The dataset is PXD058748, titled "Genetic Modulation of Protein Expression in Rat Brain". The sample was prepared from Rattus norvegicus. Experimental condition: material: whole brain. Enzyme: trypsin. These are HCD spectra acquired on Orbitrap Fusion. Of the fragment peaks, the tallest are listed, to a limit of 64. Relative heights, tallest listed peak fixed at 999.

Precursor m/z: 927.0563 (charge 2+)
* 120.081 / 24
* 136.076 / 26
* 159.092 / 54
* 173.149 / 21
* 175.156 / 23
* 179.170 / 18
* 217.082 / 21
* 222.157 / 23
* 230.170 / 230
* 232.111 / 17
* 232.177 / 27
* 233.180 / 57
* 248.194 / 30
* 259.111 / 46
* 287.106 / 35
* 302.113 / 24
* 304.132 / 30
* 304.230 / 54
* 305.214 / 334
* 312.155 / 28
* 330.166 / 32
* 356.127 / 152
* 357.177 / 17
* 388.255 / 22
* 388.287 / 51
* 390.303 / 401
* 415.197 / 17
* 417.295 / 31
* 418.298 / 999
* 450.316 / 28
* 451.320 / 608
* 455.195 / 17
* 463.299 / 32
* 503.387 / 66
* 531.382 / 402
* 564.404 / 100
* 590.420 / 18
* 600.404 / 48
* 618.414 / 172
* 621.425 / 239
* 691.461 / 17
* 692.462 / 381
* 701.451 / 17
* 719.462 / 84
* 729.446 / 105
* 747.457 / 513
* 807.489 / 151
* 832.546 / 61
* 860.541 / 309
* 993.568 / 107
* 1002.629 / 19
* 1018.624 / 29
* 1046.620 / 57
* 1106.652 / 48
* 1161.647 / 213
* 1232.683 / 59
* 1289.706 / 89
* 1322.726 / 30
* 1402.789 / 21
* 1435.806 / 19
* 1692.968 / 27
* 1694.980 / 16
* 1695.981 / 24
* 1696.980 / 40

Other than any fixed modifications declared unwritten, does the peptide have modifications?
Yes - a TMTpro tag on the N-terminus and a TMTpro tag on K11.

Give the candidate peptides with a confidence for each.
{"(tmtpro)-LISELWDAGIK(tmtpro)": "99%"}

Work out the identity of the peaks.
| m/z | ion |
|---|---|
| 418.298 | b1 |
| 451.320 | y1 |
| 747.457 | b4 |
| 531.382 | b2 |
| 390.303 | a1 |
| 692.462 | y4 |
| 305.214 | cleaved tag |
| 860.541 | b5 |
| 621.425 | y3 |
| 1161.647 | b7 |
| 618.414 | b3 |
| 807.489 | y5 |
| 993.568 | y6 |
| 729.446 | b4-H2O |
| 564.404 | y2 |
| 1289.706 | b9 |
| 719.462 | a4 |
| 503.387 | a2 |
| 832.546 | a5 |
| 1232.683 | b8 |
| 1046.620 | b6 |
| 159.092 | imm W |
| 600.404 | b3-H2O |
| 1106.652 | y7 |
| 330.166 | internal-ISE |
| 1322.726 | y9 |
| 1018.624 | a6 |
| 312.155 | internal-ISE-H2O |
| 302.113 | internal-WD |
| 217.082 | internal-SE |
| 1402.789 | b10 |
| 1435.806 | y10 |
| 590.420 | a3 |
| 415.197 | internal-LWD |
| 357.177 | internal-DAGI |

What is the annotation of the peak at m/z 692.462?
The ion at m/z 692.462 is y4, corresponding to the last 4 residues (AGIK), charge 1+.